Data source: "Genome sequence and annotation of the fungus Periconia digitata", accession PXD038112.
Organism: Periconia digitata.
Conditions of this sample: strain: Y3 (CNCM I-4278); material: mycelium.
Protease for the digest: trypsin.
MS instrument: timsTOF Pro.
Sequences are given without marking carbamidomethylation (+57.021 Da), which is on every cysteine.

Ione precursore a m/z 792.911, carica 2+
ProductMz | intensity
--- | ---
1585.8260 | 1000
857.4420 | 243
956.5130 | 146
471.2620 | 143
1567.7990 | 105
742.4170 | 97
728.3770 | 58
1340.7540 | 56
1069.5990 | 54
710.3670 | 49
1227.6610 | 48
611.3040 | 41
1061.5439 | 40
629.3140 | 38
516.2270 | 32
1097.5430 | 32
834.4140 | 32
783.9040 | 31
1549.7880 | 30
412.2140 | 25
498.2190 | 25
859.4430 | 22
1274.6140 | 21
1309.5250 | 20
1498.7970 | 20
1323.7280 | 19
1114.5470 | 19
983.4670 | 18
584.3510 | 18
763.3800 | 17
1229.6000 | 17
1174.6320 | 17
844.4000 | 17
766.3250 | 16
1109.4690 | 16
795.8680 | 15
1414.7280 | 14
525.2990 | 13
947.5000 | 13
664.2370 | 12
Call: EDIGTLVDGTIPQAR
Certainty: 0.99
Runners-up: none
Modified residues: none
Formula: C67H113N19O25
Theoretical neutral mass: 1583.8155 Da
Intensity explained: 43%
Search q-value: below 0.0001
Neutral mass: 1583.807 Da
Residues the ladder does not order: E1-D2, G4-T5, G9-T10, P12-R15
Identified fragments:
* 471.2620 = y4
* 584.3510 = y5
* 742.4170 = y7
* 857.4420 = y8
* 956.5130 = y9
* 1069.5990 = y10
* 1227.6610 = y12
* 1340.7540 = y13
* 516.2270 = b5
* 629.3140 = b6
* 728.3770 = b7
* 1114.5470 = b11
* 1323.7280 = y13-17
* 498.2190 = b5-18
* 611.3040 = b6-18
* 710.3670 = b7-18
* 983.4670 = b10-18
* 783.9040 = parent-18^2